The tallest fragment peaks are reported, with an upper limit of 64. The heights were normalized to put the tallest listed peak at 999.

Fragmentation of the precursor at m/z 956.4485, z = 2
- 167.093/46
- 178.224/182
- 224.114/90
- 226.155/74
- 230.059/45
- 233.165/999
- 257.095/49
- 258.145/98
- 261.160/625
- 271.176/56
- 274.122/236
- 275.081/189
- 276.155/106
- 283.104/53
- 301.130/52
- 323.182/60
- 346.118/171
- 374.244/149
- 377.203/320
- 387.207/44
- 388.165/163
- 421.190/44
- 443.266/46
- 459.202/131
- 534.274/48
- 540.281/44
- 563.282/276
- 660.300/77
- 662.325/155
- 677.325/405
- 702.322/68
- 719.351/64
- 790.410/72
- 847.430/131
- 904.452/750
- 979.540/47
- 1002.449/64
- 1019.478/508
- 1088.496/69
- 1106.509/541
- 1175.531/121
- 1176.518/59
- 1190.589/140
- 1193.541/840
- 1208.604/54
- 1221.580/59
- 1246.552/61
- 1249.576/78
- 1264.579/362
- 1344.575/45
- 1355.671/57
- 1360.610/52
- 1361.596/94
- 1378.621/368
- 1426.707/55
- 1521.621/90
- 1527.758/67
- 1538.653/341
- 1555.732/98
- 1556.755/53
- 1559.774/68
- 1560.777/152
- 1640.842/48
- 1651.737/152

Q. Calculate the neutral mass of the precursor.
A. 1910.882 Da, which is the difference m/z − 1.00728 multiplied by 2.

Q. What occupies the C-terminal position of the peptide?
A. Lysine (K)

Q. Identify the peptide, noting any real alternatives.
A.
1. FILC[Carbamidomethyl]NASSN[Deamidated]GGINWTEK | high, 99%

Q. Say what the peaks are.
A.
233.17 → a2
258.15 → y2-H2O
261.16 → b2
274.12 → int(LC[Carbamidomethyl])
275.08 → int(C[Carbamidomethyl]N)
276.16 → y2
301.13 → int(NW)
346.12 → int(C[Carbamidomethyl]NA)
374.24 → b3
377.20 → y3
387.21 → int(ILC[Carbamidomethyl])
388.17 → int(LC[Carbamidomethyl]N)
459.20 → int(LC[Carbamidomethyl]NA)
534.27 → b4
563.28 → y4
660.30 → y5-NH3
677.33 → y5
702.32 → b6-NH3
719.35 → b6
790.41 → y6
847.43 → y7
904.45 → y8
1002.45 → y9-NH3
1019.48 → y9
1088.50 → y10-H2O
1106.51 → y10
1175.53 → y11-H2O
1176.52 → y11-NH3
1193.54 → y11
1264.58 → y12
1360.61 → y13-H2O
1361.60 → y13-NH3
1378.62 → y13
1521.62 → y14-NH3
1538.65 → y14
1651.74 → y15